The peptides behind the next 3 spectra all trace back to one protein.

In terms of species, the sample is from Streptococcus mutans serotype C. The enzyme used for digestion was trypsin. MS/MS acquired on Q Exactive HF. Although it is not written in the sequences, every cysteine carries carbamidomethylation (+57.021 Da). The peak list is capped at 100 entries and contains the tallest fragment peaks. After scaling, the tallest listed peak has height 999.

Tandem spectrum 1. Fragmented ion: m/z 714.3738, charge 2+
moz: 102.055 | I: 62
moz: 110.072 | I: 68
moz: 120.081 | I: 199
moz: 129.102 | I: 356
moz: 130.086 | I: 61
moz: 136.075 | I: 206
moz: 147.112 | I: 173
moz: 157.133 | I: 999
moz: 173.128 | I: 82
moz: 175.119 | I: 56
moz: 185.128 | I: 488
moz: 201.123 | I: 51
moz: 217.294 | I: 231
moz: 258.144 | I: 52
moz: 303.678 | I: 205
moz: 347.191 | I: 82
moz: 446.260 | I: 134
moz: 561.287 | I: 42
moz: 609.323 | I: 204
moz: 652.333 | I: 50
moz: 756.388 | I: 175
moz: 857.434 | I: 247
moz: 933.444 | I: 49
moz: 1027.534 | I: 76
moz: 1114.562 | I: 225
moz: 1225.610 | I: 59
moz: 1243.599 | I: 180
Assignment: AIESGLTFYVAEK
Estimated confidence: 0.99
Peak labels:
102.055	E immonium
120.081	F immonium
129.102	y1-H2O
130.086	y1-NH3
136.075	Y immonium
147.112	y1
157.133	a2
185.128	b2
258.144	y2-H2O
347.191	y3
446.260	y4
609.323	y5
756.388	y6
857.434	y7
1027.534	y9
1114.562	y10
1225.610	y11-H2O
1243.599	y11

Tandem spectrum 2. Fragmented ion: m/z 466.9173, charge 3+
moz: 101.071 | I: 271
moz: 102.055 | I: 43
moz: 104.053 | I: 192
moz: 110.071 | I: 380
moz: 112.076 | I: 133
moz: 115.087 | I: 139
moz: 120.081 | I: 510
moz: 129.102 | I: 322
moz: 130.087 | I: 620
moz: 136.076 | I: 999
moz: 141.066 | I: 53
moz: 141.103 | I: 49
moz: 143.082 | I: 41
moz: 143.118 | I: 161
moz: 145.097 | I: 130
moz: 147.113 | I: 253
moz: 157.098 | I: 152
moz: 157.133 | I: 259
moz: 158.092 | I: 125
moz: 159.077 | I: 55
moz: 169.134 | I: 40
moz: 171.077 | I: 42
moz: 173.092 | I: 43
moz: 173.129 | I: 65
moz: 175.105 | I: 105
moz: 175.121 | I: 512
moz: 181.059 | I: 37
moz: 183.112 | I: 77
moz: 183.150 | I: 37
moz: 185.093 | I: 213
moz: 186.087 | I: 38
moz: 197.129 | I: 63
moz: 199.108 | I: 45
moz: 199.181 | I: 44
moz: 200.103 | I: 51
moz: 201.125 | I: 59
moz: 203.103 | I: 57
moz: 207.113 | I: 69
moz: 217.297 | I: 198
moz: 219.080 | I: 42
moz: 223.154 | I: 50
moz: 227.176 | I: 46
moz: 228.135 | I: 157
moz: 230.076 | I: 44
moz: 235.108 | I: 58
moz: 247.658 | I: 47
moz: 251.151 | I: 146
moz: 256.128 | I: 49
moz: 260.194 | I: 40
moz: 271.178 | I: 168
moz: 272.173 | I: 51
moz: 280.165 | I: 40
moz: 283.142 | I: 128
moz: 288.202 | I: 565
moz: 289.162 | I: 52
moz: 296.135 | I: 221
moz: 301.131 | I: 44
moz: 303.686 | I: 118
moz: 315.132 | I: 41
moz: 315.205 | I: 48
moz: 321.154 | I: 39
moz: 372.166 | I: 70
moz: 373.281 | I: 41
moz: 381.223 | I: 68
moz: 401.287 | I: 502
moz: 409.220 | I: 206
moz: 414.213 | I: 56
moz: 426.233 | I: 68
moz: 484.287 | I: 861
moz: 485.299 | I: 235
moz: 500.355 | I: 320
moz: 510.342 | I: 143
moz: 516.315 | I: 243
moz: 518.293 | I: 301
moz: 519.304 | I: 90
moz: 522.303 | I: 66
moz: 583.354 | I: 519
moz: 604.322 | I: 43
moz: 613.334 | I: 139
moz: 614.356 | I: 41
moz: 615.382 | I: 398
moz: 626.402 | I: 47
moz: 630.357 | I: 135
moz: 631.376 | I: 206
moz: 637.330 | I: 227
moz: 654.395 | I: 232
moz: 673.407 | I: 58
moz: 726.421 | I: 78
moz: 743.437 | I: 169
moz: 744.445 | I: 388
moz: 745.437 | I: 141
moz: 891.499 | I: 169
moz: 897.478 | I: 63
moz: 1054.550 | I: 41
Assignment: TTAAYFAYHILK
Estimated confidence: 0.99
Peak labels:
110.071	H immonium
120.081	F immonium
129.102	y1-H2O
130.087	y1-NH3
136.076	Y immonium
147.113	y1
175.105	a2
185.093	b2-H2O
203.103	b2
256.128	b3-H2O
260.194	y2
372.166	int(AYH)
373.281	y3
414.213	int(YHI)
510.342	y4
673.407	y5
744.445	y6
891.499	y7

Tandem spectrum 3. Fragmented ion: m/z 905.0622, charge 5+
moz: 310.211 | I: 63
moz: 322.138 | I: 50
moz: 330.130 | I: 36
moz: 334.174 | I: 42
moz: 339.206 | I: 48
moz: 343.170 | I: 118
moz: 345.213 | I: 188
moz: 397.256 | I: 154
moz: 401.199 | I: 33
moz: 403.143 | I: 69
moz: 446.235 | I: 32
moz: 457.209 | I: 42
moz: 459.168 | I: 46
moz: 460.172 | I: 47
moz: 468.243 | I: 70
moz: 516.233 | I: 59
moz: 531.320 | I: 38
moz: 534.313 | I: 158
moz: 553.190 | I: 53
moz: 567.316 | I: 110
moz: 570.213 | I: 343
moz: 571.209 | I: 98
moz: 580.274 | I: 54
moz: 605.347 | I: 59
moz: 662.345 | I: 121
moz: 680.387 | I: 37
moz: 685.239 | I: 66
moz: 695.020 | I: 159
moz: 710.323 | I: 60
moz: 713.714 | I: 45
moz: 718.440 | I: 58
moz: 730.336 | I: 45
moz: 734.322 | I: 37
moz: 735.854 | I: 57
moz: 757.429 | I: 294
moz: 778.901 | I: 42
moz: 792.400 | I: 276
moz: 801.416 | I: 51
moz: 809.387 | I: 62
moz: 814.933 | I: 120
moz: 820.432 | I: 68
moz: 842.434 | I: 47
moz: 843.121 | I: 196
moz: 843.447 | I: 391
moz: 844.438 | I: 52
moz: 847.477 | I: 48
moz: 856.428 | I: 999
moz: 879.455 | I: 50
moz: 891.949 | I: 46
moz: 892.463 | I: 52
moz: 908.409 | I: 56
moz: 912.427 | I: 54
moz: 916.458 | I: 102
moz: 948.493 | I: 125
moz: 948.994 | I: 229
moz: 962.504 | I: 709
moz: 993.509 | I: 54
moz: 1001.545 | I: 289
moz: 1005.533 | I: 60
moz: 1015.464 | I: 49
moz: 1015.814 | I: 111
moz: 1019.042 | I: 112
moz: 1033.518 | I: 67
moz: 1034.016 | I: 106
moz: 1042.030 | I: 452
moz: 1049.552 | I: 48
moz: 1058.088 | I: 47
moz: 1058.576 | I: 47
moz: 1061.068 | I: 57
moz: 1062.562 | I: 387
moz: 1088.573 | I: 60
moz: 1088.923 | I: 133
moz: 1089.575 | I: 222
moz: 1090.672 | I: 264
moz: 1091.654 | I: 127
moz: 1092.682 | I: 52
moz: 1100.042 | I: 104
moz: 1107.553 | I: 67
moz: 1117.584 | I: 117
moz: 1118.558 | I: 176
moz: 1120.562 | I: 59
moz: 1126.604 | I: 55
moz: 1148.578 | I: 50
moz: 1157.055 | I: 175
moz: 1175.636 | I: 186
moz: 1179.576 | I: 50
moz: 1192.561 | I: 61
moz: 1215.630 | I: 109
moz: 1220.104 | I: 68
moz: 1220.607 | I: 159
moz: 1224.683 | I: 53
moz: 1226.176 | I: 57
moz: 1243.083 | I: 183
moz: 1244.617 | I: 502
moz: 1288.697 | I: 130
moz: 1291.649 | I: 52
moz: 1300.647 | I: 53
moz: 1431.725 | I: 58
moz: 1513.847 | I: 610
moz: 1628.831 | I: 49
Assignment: RADFGYVINAHPELQVILTADDPNNEDPQLISQEIAHHIK
Estimated confidence: 0.99
Peak labels:
343.170	b3
397.256	y3
401.199	int(LTAD)
403.143	int(TADD)
468.243	int(PELQ)
534.313	y4
567.316	int(PELQV)
570.213	int(PNNED)
605.347	y5
695.020	y18^3
710.323	b6
718.440	y6
735.854	b13^2
757.429	y13^2
792.400	b14^2
809.387	b7
814.933	y14^2
847.477	y7
856.428	b15^2
879.455	y15^2
962.504	b17^2
993.509	y17^2
1019.042	b18^2
1033.518	y18-NH3^2
1034.016	y18-NH3^2 M+1
1042.030	y18^2
1061.068	b19-NH3^2
1062.562	y9
1107.553	b10
1157.055	y20^2
1175.636	y10
1192.561	y21^2
1220.104	b22^2
1220.607	b22^2 M+1
1243.083	y22^2
1244.617	b11
1513.847	y13

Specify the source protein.
UDP-N-acetylmuramoyl-L-alanyl-D-glutamate--L-lysine ligase (murE, Q8DST2).

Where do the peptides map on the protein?
AIESGLTFYVAEK (68-80), TTAAYFAYHILK (125-136), RADFGYVINAHPELQVILTADDPNNEDPQLISQEIAHHIK (386-425).

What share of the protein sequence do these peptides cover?
13%, that is 65 of 483 residues.